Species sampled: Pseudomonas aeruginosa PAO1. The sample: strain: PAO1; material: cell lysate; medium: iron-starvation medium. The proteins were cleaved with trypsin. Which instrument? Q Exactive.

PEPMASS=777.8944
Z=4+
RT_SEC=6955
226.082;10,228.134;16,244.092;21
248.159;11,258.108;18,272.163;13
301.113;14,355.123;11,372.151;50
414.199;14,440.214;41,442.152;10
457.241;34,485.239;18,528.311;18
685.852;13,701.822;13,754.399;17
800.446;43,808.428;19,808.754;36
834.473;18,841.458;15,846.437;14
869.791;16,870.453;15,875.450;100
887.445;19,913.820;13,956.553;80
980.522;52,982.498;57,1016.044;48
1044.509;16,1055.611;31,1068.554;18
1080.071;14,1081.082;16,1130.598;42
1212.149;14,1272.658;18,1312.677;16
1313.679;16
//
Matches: {"AGENISNYTQAYEKDLQQVGVPRAEVTK": 0.90}
Formula: C134H214N38O47
Monoisotopic mass: 3107.5524 Da
Bonds covered: 13 of 27
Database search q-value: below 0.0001
Protein match: Glycine zipper domain-containing protein (PA0070, Q9I762)
Residues: 200-227
Protein's organism: Pseudomonas aeruginosa
Measured neutral mass: 3107.548 Da
Order taken from the database: A1-E3, Y12-E13, K14-Q18, G20-V26, T27-K28
Peak labels:
y2 248.159
y9 956.553
y10 1055.611
y10²⁺ 528.311
y15²⁺ 834.473
y17²⁺ 980.522
y18²⁺ 1016.044
y19²⁺ 1080.071
y20²⁺ 1130.598
y21²⁺ 1212.149
y21³⁺ 808.428
y22³⁺ 846.437
y23²⁺ 1312.677
y23³⁺ 875.450
b3 258.108
b4 372.151
b5 485.239
b4-NH3 355.123
a5 457.241
internal-EN-H2O 226.082
internal-NI 228.134
internal-EN 244.092
internal-GEN 301.113
internal-GENI 414.199